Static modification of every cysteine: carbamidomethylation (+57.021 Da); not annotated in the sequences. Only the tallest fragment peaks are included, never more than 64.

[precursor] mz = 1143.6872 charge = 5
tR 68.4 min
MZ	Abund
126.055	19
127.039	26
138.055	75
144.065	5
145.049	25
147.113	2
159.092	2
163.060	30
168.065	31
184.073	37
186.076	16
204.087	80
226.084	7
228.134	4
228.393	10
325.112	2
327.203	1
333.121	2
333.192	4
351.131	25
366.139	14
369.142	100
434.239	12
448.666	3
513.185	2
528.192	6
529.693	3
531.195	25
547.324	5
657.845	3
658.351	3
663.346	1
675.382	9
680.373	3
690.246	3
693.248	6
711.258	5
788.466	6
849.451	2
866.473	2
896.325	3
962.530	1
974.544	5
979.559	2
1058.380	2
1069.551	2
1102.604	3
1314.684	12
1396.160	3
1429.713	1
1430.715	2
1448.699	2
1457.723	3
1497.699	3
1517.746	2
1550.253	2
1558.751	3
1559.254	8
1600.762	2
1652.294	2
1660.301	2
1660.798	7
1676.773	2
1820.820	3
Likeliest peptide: LNVPANASVLNGSCSDPDQWIQITWK with an N-glycan of about 2799 Da, composition not settled, taking the precursor as the M+2 isotope peak
Conf.: good
Neutral mass: 5713.400 Da
Assignments: HexNAc fragment at 138.055, HexNAc fragment at 144.065, y1 at 147.113, imm(W) at 159.092, HexNAc-2H2O at 168.065, HexNAc-H2O at 186.076, HexNAc at 204.087, b2 at 228.134, b3 at 327.203, y2 at 333.192, HexHexNAc at 366.139, y3 at 434.239, Hex2HexNAc at 528.192, y4 at 547.324, y10++ at 657.845, y5-NH3 at 658.351, b7-NH3 at 663.346, y5 at 675.382, b7 at 680.373, y6 at 788.466, b9-NH3 at 849.451, b9 at 866.473, b10-NH3 at 962.530, y7 at 974.544, b10 at 979.559, y8 at 1102.604, y10 at 1314.684, y11 at 1429.713, y11 isotope at 1430.715, Y1++ at 1558.751, Y1++ isotope at 1559.254, Y2++ at 1660.301, Y2++ isotope at 1660.798, y13 at 1676.773, y15 at 1820.820

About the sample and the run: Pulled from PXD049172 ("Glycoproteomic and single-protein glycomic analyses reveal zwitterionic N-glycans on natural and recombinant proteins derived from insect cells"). Organisms in this study: Spodoptera frugiperda and Trichoplusia ni. Sample details: strain: Sf9; material: whole cell lysate; medium: IPL-41 medium without additives; time: 4 days; extract: tryptic glycopeptides, IP-HILIC enriched; fraction: IP-HILIC fraction 39. Proteins were proteolysed with trypsin. MS/MS acquired on Orbitrap Exploris 480.